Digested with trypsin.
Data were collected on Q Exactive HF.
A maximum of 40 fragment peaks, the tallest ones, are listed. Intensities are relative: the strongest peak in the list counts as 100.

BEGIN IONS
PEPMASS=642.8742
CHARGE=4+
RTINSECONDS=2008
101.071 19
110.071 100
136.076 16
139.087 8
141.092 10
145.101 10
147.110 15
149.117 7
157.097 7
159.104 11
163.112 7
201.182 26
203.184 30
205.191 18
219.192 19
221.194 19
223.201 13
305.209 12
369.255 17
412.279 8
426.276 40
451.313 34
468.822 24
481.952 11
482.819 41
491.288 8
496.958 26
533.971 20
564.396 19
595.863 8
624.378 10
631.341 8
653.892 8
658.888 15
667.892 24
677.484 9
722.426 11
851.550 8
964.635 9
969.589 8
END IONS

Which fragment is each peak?
451.313  y1+ +K(itraq8)
564.396  y2+ +L
677.484  y3+ +L
969.589  y5+ +YE
369.255  b1++ +(itraq8)-K(itraq8)
851.550  b2+ +N
426.276  b2++
964.635  b3+ +I
482.819  b3++
595.863  b5++ +PE
624.378  b6++ +G
667.892  b7++ +S
491.288  b8+++ +H
533.971  b9+++ +Q
631.341  b11+++ +YE
658.888  b7-H2O++
101.071  Q immonium
110.071  H immonium
136.076  Y immonium
305.209  whole tag

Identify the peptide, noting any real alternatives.
(itraq8)-K(itraq8)NIPEGSHQYELLK(itraq8)
Confidence: 99%
Alternatives: none in contention

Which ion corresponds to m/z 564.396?
The ion at m/z 564.396 is y2+, corresponding to the last 2 residues (LK), charge 1+.

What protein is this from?
MOB kinase activator 1B (A0A8C2RM69), residues 135 to 148 (not unique: other genes encoding it, 3).

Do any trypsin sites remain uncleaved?
The chain stayed uncut after K1, which makes 1.